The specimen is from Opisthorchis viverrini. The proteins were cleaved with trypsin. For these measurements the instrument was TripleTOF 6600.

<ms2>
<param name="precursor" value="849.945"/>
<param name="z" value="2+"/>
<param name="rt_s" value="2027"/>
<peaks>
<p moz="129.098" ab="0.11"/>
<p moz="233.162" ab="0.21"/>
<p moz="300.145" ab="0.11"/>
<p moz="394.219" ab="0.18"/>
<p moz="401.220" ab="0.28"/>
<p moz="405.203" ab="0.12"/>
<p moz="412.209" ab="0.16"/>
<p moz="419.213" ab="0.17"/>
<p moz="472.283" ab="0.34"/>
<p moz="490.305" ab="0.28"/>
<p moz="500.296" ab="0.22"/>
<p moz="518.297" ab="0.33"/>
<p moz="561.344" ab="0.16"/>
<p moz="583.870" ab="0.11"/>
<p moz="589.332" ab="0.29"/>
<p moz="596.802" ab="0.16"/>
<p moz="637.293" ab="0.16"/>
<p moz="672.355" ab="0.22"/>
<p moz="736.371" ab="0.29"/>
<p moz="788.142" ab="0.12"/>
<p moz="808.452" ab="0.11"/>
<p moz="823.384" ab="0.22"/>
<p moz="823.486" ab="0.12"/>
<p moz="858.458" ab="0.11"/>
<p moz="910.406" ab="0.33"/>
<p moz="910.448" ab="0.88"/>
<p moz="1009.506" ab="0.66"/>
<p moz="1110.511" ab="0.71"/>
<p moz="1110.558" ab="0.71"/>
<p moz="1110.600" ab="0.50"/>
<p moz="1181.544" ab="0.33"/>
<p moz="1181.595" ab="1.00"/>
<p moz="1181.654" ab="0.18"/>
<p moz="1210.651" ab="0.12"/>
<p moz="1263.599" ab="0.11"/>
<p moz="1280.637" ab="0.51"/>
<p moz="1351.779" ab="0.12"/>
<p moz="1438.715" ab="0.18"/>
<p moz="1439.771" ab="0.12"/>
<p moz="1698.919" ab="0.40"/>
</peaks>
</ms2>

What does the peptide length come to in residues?
17 residues in total.

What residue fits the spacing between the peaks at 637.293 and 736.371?
Between the peaks lies a gap of 99.078, matching valine (V), for which the residue mass is 99.068.

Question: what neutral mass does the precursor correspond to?
Taking the proton mass 1.00728 off the m/z and then multiplying by 2 gives 1697.875 Da.

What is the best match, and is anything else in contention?
#1 FLSAVATVSSVFNSGGR [99%]

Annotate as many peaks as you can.
* 233.162 = a2
* 401.220 = b4-H2O
* 412.209 = y8^2
* 419.213 = b4
* 490.305 = a5
* 500.296 = b5-H2O
* 518.297 = b5
* 561.344 = a6
* 589.332 = b6
* 637.293 = y6
* 672.355 = b7-H2O
* 736.371 = y7
* 823.384 = y8
* 858.458 = b9-H2O
* 910.448 = y9
* 1009.506 = y10
* 1110.558 = y11
* 1181.595 = y12
* 1263.599 = y13-NH3
* 1280.637 = y13
* 1438.715 = y15

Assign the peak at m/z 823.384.
m/z: 823.384 | Ion: y8 | Description: the last 8 residues (SVFNSGGR), charge 1+

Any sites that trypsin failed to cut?
No.

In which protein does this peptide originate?
Transporter, major facilitator family protein (X801_03366, A0A1S8X213), residues 322 to 338.

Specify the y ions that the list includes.
y6, y7, y8, y9, y10, y11, y12, y13 and y15.